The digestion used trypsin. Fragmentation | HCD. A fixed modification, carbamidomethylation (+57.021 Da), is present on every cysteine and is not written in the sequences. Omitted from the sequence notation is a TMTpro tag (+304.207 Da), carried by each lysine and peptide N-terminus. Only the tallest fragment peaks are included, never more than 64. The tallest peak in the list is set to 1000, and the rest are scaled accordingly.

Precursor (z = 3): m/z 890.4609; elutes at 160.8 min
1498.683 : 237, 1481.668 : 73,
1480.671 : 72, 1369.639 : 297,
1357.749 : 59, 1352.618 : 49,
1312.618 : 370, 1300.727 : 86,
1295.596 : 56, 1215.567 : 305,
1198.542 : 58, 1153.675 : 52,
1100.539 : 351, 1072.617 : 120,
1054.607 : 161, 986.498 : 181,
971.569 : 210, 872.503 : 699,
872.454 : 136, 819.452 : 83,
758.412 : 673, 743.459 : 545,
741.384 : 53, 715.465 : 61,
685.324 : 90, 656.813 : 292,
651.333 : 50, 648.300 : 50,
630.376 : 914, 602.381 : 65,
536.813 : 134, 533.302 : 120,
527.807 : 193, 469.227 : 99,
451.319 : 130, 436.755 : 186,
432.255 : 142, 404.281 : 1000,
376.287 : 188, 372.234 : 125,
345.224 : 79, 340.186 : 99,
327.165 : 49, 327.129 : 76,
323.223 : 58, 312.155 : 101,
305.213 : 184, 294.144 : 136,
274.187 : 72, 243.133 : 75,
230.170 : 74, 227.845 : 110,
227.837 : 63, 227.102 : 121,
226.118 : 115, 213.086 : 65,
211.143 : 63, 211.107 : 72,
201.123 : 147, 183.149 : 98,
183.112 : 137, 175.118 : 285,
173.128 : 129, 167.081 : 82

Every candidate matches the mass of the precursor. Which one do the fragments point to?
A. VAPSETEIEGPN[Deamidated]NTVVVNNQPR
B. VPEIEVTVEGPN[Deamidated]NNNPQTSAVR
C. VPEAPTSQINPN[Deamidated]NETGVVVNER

B

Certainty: good, 95%
Marked peaks: 175.12: y1+, 274.19: y2+, 345.22: y3+, 432.26: y4+, 533.30: y5+, 758.41: y7+, 872.45: y8+, 986.50: y9+, 1100.54: y10+, 1215.57: y11+, 1312.62: y12+, 656.81: y12++, 1369.64: y13+, 685.32: y13++, 1498.68: y14+, 404.28: b1+, 630.38: b3+, 743.46: b4+, 872.50: b5+, 971.57: b6+, 1072.62: b7+, 1300.73: b9+, 1357.75: b10+, 741.38: y7-NH3+, 1198.54: y11-NH3+, 1295.60: y12-NH3+, 648.30: y12-NH3++, 1352.62: y13-NH3+, 1480.67: y14-H2O+, 1481.67: y14-NH3+, 1054.61: b7-H2O+, 1153.68: b8-H2O+, 376.29: a1+, 602.38: a3+, 715.47: a4+, 173.13: internal-VT-CO, 183.11: internal-VT-H2O, 201.12: internal-VT, 213.09: internal-PN[Deamidated], 226.12: internal-PQ, 227.10: internal-PE, 243.13: internal-EI, 327.13: internal-PN[Deamidated]N, 327.17: internal-PQT, 340.19: internal-PEI, 469.23: internal-PEIE, 305.21: whole tag